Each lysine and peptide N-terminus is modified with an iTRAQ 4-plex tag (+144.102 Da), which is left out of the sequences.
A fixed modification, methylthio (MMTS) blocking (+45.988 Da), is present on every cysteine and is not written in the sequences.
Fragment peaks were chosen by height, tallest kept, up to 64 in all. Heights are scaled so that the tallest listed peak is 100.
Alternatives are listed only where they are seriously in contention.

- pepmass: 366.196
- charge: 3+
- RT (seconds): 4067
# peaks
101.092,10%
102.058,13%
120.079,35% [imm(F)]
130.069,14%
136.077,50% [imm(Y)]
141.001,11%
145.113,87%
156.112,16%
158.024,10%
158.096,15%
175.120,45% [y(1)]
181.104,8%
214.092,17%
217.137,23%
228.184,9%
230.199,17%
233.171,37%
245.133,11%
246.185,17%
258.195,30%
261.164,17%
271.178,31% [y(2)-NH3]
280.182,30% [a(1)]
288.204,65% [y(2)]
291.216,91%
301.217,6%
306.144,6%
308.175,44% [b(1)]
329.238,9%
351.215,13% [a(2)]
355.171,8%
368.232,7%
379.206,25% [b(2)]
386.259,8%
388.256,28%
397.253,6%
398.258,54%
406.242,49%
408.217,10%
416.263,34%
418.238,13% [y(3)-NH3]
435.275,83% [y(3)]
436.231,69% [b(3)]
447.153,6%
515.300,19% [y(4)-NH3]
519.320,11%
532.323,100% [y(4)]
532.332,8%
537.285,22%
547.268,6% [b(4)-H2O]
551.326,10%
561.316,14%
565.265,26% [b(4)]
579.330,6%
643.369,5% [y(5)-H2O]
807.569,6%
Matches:
#1 YAGEPFLR - 0.99
PTMs: only the fixed ones; Share of listed intensity explained: 46%; Bonds covered: 7 of 7; Observed mass: 1095.566 Da; Residues whose order the peaks leave open: none

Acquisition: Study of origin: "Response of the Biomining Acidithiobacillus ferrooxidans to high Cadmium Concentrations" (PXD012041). The biological material was derived from Acidithiobacillus ferrooxidans ATCC 53993. Recorded for this sample: strain: ATCC 53993; material: cells; itraq mix: control (114), adapted to 100 mM CdSO4 (115), 60 min shock in 75 mM CdSO4 (116). The proteins were cleaved with trypsin. Analysis was carried out on TripleTOF 5600.